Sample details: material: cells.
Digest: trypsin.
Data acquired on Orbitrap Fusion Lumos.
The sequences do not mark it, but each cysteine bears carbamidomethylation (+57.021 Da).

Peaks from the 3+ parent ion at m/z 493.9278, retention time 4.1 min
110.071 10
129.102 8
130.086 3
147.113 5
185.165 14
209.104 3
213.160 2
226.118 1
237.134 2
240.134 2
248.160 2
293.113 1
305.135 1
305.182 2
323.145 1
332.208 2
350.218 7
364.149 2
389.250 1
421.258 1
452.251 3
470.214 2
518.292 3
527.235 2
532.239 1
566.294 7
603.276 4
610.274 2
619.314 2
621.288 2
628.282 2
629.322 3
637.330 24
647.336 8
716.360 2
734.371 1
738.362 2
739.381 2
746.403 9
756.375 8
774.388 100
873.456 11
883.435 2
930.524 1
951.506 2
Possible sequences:
  EKYEAIVEENKK: secure
Calculated monoisotopic mass: 1478.7617 Da
Mass error: -0.1 ppm
Explained intensity: 18%
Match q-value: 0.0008
Stretches of unproven order: E1-E4, N10-K11
Annotated peaks: 147.11: y1, 389.25: y3, 518.29: y4, 647.34: y5, 746.40: y6, 930.52: y8, 621.29: b5, 734.37: b6, 129.10: y1-H2O, 130.09: y1-NH3, 629.32: y5-H2O, 240.13: b2-H2O, 532.24: b4-H2O, 716.36: b6-H2O